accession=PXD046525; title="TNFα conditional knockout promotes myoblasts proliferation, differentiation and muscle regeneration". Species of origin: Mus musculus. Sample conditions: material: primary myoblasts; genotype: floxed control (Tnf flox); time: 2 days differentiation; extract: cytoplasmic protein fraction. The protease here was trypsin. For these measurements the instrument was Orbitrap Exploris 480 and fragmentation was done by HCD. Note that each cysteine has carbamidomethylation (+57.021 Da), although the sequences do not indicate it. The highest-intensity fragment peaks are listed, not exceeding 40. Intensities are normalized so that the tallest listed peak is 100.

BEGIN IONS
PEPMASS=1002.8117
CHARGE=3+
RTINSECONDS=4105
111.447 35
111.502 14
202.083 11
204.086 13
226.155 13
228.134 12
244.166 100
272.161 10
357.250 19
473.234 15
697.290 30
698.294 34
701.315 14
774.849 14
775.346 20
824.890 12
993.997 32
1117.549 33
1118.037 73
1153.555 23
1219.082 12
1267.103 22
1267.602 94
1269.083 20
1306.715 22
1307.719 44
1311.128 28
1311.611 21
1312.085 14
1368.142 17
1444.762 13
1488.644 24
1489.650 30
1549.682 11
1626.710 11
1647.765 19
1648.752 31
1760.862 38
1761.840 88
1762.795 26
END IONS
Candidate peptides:
1. SAINSPMAPALVDIHPEDTQLEEN[+0.9840]EER (80%)
2. SAINSPMAPALVDIHPEDTQ[+0.9840]LEENEER (10%)
Localization is not certain.
Source protein: Beta-parvin (Parvb, Q9ES46); Protein positions: 48-74; Measured neutral mass: 3005.413 Da
Fragment annotation (best match):
  244.166 a3
  1267.602 y22++
  1118.037 y19++
  1489.650 y12
  1311.128 y23++
  1153.555 y20++
  1368.142 y24++
  473.234 b5
  1219.082 y21++
  1626.710 y13
  272.161 b3